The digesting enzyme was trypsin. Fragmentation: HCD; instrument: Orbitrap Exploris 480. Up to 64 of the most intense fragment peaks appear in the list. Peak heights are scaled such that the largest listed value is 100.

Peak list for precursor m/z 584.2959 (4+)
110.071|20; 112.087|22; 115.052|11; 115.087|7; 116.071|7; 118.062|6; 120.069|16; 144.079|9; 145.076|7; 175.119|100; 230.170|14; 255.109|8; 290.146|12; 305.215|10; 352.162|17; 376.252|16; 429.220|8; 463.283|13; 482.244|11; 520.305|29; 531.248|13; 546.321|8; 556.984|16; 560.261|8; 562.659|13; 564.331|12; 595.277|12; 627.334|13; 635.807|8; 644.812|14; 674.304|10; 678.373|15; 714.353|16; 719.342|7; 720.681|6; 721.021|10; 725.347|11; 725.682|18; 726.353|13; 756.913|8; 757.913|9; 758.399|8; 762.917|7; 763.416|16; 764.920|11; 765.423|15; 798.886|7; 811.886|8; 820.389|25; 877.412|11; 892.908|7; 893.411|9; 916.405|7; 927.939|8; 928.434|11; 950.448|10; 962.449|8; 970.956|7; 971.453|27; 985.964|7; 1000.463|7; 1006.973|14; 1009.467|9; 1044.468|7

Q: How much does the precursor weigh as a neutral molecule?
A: Taking the proton mass 1.00728 off the m/z and then multiplying by 4 gives 2333.154 Da.

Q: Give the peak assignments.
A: y1 175.119, y18-NH3++ 971.453, y15-NH3++ 820.389, imm R-NH3 112.087, b1 376.252, y13-NH3++ 714.353, b4 678.373, y12++ 644.812, b2 463.283, y10++ 531.248, b3 564.331, y11++ 595.277, y2 290.146, y17-NH3++ M+1 928.434, y16-NH3++ 877.412, y13+++ 482.244, tag ion 305.215, y5-NH3 674.304, b18+++ M+1 721.021, y4-NH3 560.261, y17-NH3++ 927.939, b3-H2O 546.321, y3-NH3 429.220, b13++ 758.399, y12-H2O++ 635.807, y10-NH3 1044.468, y8-NH3 916.405, y18-H2O++ 970.956, b18+++ 720.681

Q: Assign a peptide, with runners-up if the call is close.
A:
#1 [TMTpro]-ASTNPDRVQGAGGQNMRDR (0.99)

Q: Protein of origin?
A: Nucleolar GTP-binding protein 2 (GNL2, Q13823), residues 17 to 35.

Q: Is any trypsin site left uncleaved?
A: Uncut after R7 and R17; total 2.

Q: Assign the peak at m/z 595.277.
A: What appears at m/z 595.277 is y11++, namely the last 11 residues (QGAGGQNMRDR), charge 2+.